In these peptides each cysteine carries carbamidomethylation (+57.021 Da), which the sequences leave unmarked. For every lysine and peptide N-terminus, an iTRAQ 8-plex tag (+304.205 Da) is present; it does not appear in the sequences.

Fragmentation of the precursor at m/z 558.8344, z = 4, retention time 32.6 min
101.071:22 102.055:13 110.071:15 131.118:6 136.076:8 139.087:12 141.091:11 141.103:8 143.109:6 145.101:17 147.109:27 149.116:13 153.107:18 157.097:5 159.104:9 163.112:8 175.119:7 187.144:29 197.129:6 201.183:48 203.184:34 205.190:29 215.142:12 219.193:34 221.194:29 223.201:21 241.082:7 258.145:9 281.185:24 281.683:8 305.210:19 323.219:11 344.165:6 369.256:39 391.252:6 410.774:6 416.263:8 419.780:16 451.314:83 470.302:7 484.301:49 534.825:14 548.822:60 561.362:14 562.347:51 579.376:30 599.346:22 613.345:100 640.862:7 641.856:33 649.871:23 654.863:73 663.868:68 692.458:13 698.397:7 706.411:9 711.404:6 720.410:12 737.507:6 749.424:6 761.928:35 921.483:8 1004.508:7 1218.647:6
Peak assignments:
451.314 y(1) +K
579.376 y(2) +Q
692.458 y(3) +L
737.507 b(1) +K
369.256 b(1)++
419.780 b(2)++ +T
484.301 b(3)++ +E
548.822 b(4)++ +E
613.345 b(5)++ +E
663.868 b(6)++ +T
720.410 b(7)++ +L
561.362 y(2)-H2O
562.347 y(2)-NH3
410.774 b(2)-H2O++
654.863 b(6)-H2O++
711.404 b(7)-H2O++
761.928 b(8)-H2O++
101.071 immonium Q
102.055 immonium E
305.210 cleaved tag
Proposed peptide: KTEEETLTLQK (0.99)
Calculated mass: 2231.3141 Da
Precursor mass error: -2.5 ppm
Share of listed intensity explained: 53%
Bond coverage: 10 of 10
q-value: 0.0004
Protein: Scavenger receptor class A member 3 (SCARA3, A0A452G1T9)
Taxon: Capra hircus

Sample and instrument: The specimen is from Capra hircus. Conditions of this sample: strain: Anhui white goat; material: ovary; itraq mix: prepubertal and pubertal ovaries. Protease used: trypsin. These spectra were measured on Q Exactive HF.